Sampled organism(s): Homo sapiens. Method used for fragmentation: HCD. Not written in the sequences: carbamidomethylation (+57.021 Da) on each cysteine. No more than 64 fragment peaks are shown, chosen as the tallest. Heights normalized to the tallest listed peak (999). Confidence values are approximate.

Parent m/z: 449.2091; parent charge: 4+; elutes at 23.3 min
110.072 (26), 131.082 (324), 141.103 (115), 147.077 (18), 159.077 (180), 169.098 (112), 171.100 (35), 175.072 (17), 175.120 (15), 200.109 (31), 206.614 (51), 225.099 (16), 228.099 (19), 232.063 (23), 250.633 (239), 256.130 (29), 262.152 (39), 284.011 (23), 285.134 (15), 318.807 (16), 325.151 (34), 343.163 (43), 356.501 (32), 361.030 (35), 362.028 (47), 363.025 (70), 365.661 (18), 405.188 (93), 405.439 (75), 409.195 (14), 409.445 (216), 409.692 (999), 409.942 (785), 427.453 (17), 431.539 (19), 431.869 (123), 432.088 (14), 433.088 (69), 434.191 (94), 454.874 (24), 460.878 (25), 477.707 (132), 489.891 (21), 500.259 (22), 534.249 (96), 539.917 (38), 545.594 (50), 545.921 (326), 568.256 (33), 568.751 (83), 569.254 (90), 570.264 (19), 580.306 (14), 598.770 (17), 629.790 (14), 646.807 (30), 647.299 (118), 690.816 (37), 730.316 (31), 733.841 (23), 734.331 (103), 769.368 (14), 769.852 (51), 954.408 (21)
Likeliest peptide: SAPASSPQ[+0.9840]LSHDDTHSR
Confidence: firm, 99%
Modifications: deamidation on Q8
Elemental formula: C72H112N24O30
Monoisotopic mass: 1792.7976 Da
Precursor error: +5.4 ppm
Share of listed intensity explained: 72%
Protein match: Dystrophin (DMD, P11532)
Protein's organism: Homo sapiens
Precursor neutral mass: 1792.807 Da
Order not fixed by the main ion series: none
Peak identities:
110.072 26 H immonium
131.082 324 a_2
141.103 115 unassigned
147.077 18 unassigned
159.077 180 b_2
169.098 112 unassigned
171.100 35 unassigned
175.072 17 unassigned
175.120 15 y_1
200.109 31 y_3(2+)
206.614 51 unassigned
225.099 16 unassigned
228.099 19 unassigned
232.063 23 unassigned
250.633 239 y_4(2+)
256.130 29 b_3
262.152 39 y_2
284.011 23 unassigned
285.134 15 unassigned
318.807 16 y_8(3+)
325.151 34 unassigned
343.163 43 PASS internal
356.501 32 y_9(3+)
361.030 35 unassigned
362.028 47 unassigned
363.025 70 unassigned
365.661 18 y_6(2+)
405.188 93 unassigned
405.439 75 unassigned
409.195 14 unassigned
409.445 216 unassigned
409.692 999 y_15(4+)
409.942 785 y_15(4+) M+1
427.453 17 y_16(4+)
431.539 19 unassigned
431.869 123 y_11(3+)
432.088 14 unassigned
433.088 69 unassigned
434.191 94 y_7(2+)
454.874 24 unassigned
460.878 25 y_12(3+)
477.707 132 y_8(2+)
489.891 21 y_13(3+)
500.259 22 y_4
534.249 96 y_9(2+)
539.917 38 unassigned
545.594 50 unassigned
545.921 326 y_15(3+)
568.256 33 unassigned
568.751 83 unassigned
569.254 90 unassigned
570.264 19 unassigned
580.306 14 unassigned
598.770 17 y_10(2+)
629.790 14 unassigned
646.807 30 unassigned
647.299 118 y_11(2+)
690.816 37 y_12(2+)
730.316 31 y_6
733.841 23 unassigned
734.331 103 y_13(2+)
769.368 14 unassigned
769.852 51 y_14(2+)
954.408 21 y_8